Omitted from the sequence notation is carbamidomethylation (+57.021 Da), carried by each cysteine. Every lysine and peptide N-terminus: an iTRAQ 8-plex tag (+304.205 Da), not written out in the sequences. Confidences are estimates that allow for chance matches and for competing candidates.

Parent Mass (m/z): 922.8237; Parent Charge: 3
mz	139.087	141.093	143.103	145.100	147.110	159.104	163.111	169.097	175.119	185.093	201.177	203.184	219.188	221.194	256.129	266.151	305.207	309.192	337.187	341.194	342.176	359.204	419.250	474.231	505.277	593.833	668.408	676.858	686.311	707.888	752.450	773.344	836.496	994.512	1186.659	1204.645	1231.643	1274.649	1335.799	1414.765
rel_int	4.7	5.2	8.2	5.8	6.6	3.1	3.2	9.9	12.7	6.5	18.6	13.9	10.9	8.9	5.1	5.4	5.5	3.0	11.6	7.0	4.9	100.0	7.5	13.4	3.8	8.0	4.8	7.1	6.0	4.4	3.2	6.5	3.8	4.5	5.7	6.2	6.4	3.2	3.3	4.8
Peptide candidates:
* NGKYDLDFKSPDDPSR	99%
Elemental formula: C101[13C]21H192N31[15N]3O38
Theoretical neutral mass: 2765.4752 Da
Mass error: -9.4 ppm
Intensity explained: 55%
Bond coverage: 8 of 15
Observed mass: 2765.449 Da
Order not fixed by the main ion series: G2-D5, L6-D7, F8-K9, P11-D12, P14-S15
Marked peaks: 175.119 y1 | 185.093 int. SP | 341.194 y3-H2O | 342.176 y3-NH3 | 359.204 y3 | 419.250 b1 | 474.231 y4 | 593.833 b5++ | 676.858 y9++ | 686.311 y6 | 707.888 b7++ | 773.344 y7 | 1186.659 b5 | 1204.645 b13++ | 1414.765 b7

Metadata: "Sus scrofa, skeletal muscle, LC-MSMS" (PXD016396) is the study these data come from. The sample comes from Sus scrofa domesticus. Protease used: trypsin. Measured on Orbitrap Fusion (HCD).